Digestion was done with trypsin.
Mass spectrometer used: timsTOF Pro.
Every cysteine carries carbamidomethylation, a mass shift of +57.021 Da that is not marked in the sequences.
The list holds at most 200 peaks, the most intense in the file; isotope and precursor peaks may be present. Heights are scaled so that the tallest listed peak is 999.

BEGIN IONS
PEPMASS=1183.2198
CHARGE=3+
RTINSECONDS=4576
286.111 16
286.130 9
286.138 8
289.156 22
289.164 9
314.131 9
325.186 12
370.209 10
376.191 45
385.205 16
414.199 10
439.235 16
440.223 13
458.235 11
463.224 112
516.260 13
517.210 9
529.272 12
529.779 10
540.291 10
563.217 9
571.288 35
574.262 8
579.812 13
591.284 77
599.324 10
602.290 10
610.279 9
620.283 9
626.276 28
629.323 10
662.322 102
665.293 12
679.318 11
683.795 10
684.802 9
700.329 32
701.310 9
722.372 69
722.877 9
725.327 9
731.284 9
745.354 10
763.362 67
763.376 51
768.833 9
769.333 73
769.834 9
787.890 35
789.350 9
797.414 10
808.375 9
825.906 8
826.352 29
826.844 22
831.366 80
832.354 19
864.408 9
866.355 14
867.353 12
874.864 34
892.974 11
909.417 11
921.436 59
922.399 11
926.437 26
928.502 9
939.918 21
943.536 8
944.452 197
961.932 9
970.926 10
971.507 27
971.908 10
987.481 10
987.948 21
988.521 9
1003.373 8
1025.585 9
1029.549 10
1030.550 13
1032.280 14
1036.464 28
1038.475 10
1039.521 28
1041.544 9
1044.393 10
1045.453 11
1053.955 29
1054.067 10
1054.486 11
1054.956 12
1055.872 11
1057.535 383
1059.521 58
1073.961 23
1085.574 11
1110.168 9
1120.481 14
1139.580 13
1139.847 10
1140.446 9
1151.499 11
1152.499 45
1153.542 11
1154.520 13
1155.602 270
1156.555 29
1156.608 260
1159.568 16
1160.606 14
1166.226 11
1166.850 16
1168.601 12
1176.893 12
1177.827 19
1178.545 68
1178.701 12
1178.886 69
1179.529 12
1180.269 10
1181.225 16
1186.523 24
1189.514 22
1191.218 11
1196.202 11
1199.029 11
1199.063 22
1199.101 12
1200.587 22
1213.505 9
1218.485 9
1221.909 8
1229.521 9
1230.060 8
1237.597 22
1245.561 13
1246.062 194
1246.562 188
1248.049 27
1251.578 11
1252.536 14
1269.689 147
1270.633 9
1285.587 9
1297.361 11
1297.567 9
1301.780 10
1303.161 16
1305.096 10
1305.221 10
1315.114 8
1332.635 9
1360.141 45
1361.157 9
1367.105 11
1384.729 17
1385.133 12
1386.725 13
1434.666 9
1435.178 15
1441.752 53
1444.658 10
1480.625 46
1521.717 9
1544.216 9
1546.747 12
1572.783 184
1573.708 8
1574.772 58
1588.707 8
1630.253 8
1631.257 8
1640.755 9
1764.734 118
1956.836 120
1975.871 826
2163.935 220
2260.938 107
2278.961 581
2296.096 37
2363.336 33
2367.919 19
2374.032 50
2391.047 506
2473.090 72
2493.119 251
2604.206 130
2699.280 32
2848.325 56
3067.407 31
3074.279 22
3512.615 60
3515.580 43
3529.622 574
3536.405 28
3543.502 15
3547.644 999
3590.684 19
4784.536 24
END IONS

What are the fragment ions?
3547.644 precursor | 1975.871 y20 | 2278.961 y23 | 1057.535 b10 | 2163.935 y22 | 944.452 b9 | 1246.062 y25^2 | 1246.562 y25^2 isotope | 1572.783 b15 | 1269.689 b12 | 2604.206 y26 | 463.224 y5 | 2260.938 y23-H2O | 662.322 y7 | 831.366 b8 | 591.284 y6 | 769.333 y16^2 | 2473.090 y25-H2O | 921.436 y10 | 2848.325 y28 | 1441.752 b14 | 763.376 y8 | 2374.032 y24-H2O | 1480.625 y15 | 376.191 y4 | 2296.096 b22 | 571.288 b6 | 874.864 y18-NH3^2 | 2699.280 y27-H2O | 700.329 b7 | 3067.407 b30-H2O | 826.352 y17^2 | 1053.955 y21^2 | 1036.464 y11 | 1039.521 b10-H2O | 926.437 b9-H2O | 1073.961 y22-NH3^2 | 289.156 y3 | 939.918 y19^2 | 1384.729 b13 | 439.235 b5-H2O | 1252.536 y13 | 1139.580 b11-NH3 | 440.223 b5-NH3 | 325.186 int PIN | 1045.453 y21-NH3^2 | 1151.499 y12 | 745.354 y8-H2O | 370.209 b4 | 683.795 y14^2 | 769.834 y16^2 isotope | 864.408 y9 | 286.138 int IDG | 574.262 y6-NH3

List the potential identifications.
* AIGQSNEMLIVIDGMPINNGNNTN[Deamidated]DGTTAQSSGGR: 0.85
* AIGQSNEMLIVIDGMPINNGN[Deamidated]NTNDGTTAQSSGGR: 0.05
* AIGQSNEMLIVIDGMPINNGNN[Deamidated]TNDGTTAQSSGGR: 0.05
Too few site-determining ions to place the modification firmly.

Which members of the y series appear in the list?
y3, y4, y5, y6, y7, y8, y9, y10, y11, y12, y13, y14, y15, y16, y17, y19, y20, y21, y22, y23, y25, y26 and y28.